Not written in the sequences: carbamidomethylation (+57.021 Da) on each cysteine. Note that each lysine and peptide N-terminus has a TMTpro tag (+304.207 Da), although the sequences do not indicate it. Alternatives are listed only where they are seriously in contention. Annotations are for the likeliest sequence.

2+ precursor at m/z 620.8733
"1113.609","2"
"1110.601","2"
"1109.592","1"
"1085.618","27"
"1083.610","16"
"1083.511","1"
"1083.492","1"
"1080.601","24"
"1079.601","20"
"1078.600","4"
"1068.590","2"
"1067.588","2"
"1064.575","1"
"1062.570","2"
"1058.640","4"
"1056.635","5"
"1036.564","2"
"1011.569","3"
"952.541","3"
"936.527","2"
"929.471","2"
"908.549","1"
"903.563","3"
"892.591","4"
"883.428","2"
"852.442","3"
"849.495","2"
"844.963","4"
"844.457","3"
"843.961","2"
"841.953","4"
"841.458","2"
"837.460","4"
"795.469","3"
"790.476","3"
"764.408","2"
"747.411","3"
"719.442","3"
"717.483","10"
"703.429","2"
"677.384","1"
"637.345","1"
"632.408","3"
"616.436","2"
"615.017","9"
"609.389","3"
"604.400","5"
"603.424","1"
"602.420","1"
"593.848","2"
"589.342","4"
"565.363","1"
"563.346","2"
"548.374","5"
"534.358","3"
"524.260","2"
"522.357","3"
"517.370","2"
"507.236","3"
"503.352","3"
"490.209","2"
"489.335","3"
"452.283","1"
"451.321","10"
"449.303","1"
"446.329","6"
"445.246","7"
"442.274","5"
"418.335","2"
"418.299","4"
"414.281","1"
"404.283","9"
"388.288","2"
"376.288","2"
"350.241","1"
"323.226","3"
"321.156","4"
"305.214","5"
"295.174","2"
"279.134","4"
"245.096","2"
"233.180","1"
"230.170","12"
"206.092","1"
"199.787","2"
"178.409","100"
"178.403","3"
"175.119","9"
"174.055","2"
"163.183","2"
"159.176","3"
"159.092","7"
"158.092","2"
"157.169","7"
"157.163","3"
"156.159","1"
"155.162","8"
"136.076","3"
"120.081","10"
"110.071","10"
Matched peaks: 175.119 is y1, 524.260 is y3, 637.345 is y4, 837.460 is y6, 404.283 is b1, 503.352 is b2, 604.400 is b3, 717.483 is b4, 903.563 is b5, 158.092 is y1-NH3, 321.156 is y2-NH3, 507.236 is y3-NH3, 376.288 is a1, 136.076 is imm Y, 159.092 is imm W, 305.214 is cleaved tag
Assignment: VVTLWYR
Match probability: 90%
Not ruled out: none
Molecular formula: C54[13C]7H94N12[15N]2O13 | Error: +1.6 ppm | Intensity explained: 14% | Cleavages seen: 6 of 6 | Observed mass: 1239.732 Da | Stretches of unproven order: none

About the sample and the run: Organism(s): Homo sapiens. Recorded for this sample: strain: HCT116; material: cell lysate; extract: soluble fraction after 48-58 °C heat gradient; multiplexed treatments: water control, O-acetyl-ADP-ribose, ADP-ribose, nicotinamide, NAD, AMP (1 mM each). Protease used: trypsin. Acquired on Orbitrap Fusion Lumos with HCD.